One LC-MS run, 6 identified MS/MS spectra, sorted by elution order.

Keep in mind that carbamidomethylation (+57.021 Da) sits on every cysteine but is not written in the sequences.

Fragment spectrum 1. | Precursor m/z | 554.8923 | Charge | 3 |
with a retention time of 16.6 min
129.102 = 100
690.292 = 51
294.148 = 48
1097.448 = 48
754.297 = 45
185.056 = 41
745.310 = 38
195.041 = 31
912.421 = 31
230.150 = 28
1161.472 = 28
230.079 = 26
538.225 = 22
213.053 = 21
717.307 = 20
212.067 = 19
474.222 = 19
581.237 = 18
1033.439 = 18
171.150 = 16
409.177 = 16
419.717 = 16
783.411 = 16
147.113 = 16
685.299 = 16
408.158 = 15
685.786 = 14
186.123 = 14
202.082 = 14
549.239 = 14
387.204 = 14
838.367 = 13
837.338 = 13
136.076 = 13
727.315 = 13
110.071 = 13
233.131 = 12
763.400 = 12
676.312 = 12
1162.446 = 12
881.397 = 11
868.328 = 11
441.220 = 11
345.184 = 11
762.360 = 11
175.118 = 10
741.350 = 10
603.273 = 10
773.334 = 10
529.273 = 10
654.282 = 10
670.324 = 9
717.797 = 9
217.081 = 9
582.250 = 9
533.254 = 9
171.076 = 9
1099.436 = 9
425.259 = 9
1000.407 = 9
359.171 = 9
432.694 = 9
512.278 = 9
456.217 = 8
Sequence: DNSGKPYM[Oxidation]SEEDM[Oxidation]K [0.99]
Calculated monoisotopic mass: 1661.6549 Da
Interpreted peaks: y1-H2O (129.102), y2 (294.148), y9-CH4SO (1097.448), y6 (754.297), b7-NH3 (745.310), y2-CH4SO (230.150), y9 (1161.472), b2 (230.079), y4 (538.225), b2-NH3 (213.053), y12^2 (717.307), b2-H2O (212.067), y4-CH4SO (474.222), y9^2 (581.237), y3 (409.177), y1 (147.113), a2 (202.082), internal NSGK (387.204), y7-CH4SO (837.338), Imm-Y (136.076), b7 (762.360), b6-NH3 (582.250), y8-CH4SO (1000.407)

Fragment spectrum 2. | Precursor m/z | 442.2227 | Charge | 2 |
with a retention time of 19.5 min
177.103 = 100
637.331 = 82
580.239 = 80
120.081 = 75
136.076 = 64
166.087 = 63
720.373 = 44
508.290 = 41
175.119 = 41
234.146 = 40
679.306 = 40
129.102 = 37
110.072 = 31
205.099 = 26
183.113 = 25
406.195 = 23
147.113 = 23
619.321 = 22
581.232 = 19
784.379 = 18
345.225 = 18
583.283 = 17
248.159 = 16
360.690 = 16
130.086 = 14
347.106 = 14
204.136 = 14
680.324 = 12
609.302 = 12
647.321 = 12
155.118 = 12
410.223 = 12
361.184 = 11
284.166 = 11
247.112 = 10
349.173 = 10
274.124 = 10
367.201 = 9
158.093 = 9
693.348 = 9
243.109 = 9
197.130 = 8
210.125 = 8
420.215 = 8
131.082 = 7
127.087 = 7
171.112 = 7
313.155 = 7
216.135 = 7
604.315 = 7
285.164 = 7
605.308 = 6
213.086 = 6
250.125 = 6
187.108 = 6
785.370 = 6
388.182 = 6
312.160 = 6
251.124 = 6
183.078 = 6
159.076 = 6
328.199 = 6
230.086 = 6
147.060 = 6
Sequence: VM[Oxidation]EYAVR [0.99]
Calculated monoisotopic mass: 882.4269 Da
Interpreted peaks: y5 (637.331), Imm-Y (136.076), y6-CH4SO (720.373), y4 (508.290), y1 (175.119), b2-CH4SO (183.113), y5-H2O (619.321), y3 (345.225), p-CH4SO^2 (410.223), b2 (247.112), y1-NH3 (158.093), y3-NH3 (328.199)

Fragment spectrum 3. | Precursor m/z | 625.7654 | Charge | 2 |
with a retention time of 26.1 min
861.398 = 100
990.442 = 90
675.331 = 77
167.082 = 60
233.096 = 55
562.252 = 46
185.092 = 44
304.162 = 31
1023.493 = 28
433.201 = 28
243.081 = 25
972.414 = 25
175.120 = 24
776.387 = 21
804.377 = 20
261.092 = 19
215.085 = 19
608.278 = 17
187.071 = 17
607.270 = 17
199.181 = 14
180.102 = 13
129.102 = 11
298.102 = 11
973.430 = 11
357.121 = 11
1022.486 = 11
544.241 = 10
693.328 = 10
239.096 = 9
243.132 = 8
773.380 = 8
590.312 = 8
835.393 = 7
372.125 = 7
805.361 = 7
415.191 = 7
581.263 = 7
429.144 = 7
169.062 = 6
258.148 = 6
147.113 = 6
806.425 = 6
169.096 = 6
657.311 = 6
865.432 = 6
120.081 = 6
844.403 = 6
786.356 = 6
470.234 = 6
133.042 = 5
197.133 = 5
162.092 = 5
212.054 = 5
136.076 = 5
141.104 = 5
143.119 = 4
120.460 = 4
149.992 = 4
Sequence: EMEGELEEER [0.99]
Calculated monoisotopic mass: 1249.5132 Da
Interpreted peaks: y7 (861.398), y8 (990.442), y5 (675.331), a2 (233.096), y4 (562.252), y2 (304.162), y3 (433.201), b2-H2O (243.081), y1 (175.120), y6 (804.377), b2 (261.092), internal EG (187.071), y4-H2O (544.241), b3-H2O (372.125), y3-H2O (415.191), b4-H2O (429.144), internal EG-H2O (169.062)

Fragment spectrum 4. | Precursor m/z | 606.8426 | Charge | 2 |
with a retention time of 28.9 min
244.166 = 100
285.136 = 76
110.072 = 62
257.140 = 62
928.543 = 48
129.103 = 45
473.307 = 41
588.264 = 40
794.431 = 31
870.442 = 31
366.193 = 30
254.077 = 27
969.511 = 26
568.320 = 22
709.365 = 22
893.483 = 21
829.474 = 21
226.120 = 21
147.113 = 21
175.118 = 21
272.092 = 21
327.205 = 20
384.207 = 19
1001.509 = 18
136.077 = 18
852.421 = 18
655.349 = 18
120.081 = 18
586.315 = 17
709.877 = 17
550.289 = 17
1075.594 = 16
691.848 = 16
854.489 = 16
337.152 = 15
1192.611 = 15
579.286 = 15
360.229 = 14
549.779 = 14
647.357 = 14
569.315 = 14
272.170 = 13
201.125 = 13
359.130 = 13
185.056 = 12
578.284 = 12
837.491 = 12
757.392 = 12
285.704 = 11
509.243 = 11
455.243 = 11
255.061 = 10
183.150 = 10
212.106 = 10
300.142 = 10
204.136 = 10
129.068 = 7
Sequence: HFVALSTNVPK [0.99]
Calculated monoisotopic mass: 1211.6663 Da
Interpreted peaks: y2 (244.166), b2 (285.136), Imm-H (110.072), a2 (257.140), y9 (928.543), y1-H2O (129.103), b8 (870.442), b3-H2O (366.193), b9 (969.511), b5 (568.320), y8 (829.474), y1 (147.113), b3 (384.207), b8-H2O (852.421), b6 (655.349), Imm-F (120.081), y10 (1075.594), b4 (455.243)

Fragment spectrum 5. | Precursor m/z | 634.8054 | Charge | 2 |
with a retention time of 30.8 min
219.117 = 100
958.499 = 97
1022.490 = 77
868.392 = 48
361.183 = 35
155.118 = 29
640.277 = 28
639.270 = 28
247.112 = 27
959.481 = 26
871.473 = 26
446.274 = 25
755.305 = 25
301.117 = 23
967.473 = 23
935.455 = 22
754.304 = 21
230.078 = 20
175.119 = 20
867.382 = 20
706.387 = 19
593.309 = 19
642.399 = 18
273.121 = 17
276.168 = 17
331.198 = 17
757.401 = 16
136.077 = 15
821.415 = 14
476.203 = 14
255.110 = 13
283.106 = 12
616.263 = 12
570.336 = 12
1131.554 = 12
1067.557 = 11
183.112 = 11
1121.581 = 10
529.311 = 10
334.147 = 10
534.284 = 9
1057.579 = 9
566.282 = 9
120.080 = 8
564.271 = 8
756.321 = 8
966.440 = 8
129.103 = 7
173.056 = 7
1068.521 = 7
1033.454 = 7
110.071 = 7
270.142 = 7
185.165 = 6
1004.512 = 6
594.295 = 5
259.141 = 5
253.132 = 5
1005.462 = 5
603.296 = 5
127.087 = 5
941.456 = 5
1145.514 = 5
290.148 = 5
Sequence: M[Oxidation]VSNDLM[Oxidation]GITR [0.99]
Calculated monoisotopic mass: 1267.5901 Da
Interpreted peaks: a2 (219.117), y9-CH4SO (958.499), y9 (1022.490), b2 (247.112), y4 (446.274), y8 (935.455), y1 (175.119), y6 (706.387), y5 (593.309), y6-CH4SO (642.399), y2 (276.168), y7 (821.415), b2-CH4SO (183.112), y10 (1121.581), y5-CH4SO (529.311), b3 (334.147), y2-NH3 (259.141), y9-NH3 (1005.462)

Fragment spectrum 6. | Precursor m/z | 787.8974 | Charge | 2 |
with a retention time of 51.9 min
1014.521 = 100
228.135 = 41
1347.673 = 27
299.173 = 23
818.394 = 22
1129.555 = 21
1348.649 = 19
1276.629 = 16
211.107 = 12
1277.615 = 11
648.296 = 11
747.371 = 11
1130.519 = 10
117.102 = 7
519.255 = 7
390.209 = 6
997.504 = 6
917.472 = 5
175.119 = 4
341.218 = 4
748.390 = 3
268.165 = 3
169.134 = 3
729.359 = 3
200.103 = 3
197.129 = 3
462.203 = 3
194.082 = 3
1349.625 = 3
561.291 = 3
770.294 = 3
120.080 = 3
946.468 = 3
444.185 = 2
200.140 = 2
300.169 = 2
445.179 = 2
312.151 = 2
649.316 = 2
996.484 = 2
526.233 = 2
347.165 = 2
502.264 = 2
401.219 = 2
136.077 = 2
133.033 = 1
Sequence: VQAFDPVAVEESQR [0.99]
Calculated monoisotopic mass: 1573.7736 Da
Interpreted peaks: y9 (1014.521), b2 (228.135), y12 (1347.673), b3 (299.173), y7 (818.394), y10 (1129.555), y11 (1276.629), b2-NH3 (211.107), y5 (648.296), y6 (747.371), y4 (519.255), y3 (390.209), y9-NH3 (997.504), y8 (917.472), y1 (175.119), internal PVA (268.165), internal PV-CO (169.134), y6-H2O (729.359), internal QA (200.103), internal PV (197.129), internal QAFD (462.203), Imm-F (120.080), a2 (200.140)

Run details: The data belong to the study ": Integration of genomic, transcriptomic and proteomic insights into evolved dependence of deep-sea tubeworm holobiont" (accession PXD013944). Metaproteomic profiling of the symbiont-bearing trophosome of a methane-seep tubeworm, integrated with symbiont genome and holobiont transcriptome data, to study host-symbiont interdependence. Trophosome tissue from three individuals served as replicates; there are no experimental treatment groups. Trophosome proteins extracted, separated by SDS-PAGE, in-gel trypsin digested; LC-MS/MS on LTQ Orbitrap; Mascot search against host and symbiont databases, emPAI quantitation. Experimental condition: organism: Paraescarpia echinospica with endosymbiont; material: trophosome; setting: deep-sea cold seep. Digested with trypsin. Data were collected on LTQ Orbitrap.